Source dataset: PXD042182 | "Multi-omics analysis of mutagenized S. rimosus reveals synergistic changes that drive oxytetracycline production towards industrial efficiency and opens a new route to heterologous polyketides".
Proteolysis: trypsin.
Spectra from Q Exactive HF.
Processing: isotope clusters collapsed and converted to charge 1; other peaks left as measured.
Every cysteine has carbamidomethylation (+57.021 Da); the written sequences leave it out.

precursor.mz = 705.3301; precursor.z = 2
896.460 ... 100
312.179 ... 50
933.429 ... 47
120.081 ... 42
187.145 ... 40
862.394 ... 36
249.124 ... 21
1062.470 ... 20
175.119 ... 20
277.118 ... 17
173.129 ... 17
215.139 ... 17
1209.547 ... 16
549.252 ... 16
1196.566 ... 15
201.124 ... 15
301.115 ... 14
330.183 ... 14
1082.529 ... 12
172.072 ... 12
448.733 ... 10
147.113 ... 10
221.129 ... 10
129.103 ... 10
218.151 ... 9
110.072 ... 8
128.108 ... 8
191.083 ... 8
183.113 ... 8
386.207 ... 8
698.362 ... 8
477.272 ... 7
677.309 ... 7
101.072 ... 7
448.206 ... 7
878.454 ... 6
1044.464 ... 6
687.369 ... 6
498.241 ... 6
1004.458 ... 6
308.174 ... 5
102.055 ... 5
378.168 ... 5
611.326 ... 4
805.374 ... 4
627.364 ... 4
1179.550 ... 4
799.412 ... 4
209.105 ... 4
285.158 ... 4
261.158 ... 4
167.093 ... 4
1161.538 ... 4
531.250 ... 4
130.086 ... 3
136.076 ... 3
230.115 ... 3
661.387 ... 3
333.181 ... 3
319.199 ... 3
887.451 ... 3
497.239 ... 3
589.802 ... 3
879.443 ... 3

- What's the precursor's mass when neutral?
  The calculation (m/z − 1.00728) × 2 returns 1408.646 Da.

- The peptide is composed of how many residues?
  It has 13 residues.

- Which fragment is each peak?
  933.43 is y9, 120.08 is imm. F, 862.39 is y8, 1062.47 is y10, 173.13 is a2, 1209.55 is y11, 549.25 is y5, 201.12 is b2, 330.18 is b3-H2O, 147.11 is y1, 129.10 is y1-H2O, 218.15 is y2, 183.11 is b2-H2O, 677.31 is y6, 101.07 is imm. Q, 448.21 is y4, 1044.46 is y10-H2O, 102.06 is imm. E, 378.17 is int TFE, 805.37 is y7, 531.25 is y5-H2O, 130.09 is y1-NH3, 333.18 is y3

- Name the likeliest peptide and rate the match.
  VTFEAGQQTDDAK, 0.99

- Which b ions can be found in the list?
  b2.

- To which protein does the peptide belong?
  Penicillin-binding protein PbpB (pbpB1, A0ABY3Z6D9), residues 102 to 114.

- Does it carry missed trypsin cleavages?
  There are none.

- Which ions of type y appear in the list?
  y1, y2, y3, y4, y5, y6, y7, y8, y9, y10 and y11.